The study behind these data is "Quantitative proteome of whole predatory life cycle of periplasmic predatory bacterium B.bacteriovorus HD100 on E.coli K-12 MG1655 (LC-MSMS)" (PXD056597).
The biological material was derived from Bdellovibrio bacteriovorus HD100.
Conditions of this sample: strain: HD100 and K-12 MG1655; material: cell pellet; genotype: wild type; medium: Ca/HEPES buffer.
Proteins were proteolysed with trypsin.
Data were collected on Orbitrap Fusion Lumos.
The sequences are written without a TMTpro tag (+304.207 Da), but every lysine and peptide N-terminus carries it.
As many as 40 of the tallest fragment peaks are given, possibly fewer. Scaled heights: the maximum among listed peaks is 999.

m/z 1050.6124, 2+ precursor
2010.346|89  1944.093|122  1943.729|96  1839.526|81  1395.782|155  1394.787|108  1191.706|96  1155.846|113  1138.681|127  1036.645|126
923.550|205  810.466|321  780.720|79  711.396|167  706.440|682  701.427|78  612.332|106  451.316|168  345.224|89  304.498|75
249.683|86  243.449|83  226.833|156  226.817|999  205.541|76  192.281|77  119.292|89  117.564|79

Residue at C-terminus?
That is lysine (K).

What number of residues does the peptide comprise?
Residue count: 15.

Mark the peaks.
451.316	y1
612.332	b3
706.440	y4
711.396	b4
810.466	b5
923.550	b6
1036.645	b7
1394.787	b11
1395.782	b11 iso1

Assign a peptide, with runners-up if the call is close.
GYSVVLLTAADPSAK
Reliability: 99%

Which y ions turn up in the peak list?
y1 and y4.

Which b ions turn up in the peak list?
b3, b4, b5, b6, b7 and b11.

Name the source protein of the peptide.
Putative polysaccharide deacetylase (Bd3279, Q6MI90), residues 356 to 370.

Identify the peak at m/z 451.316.
The signal at m/z 451.316 is annotated y1: the last residue (K), charge 1+.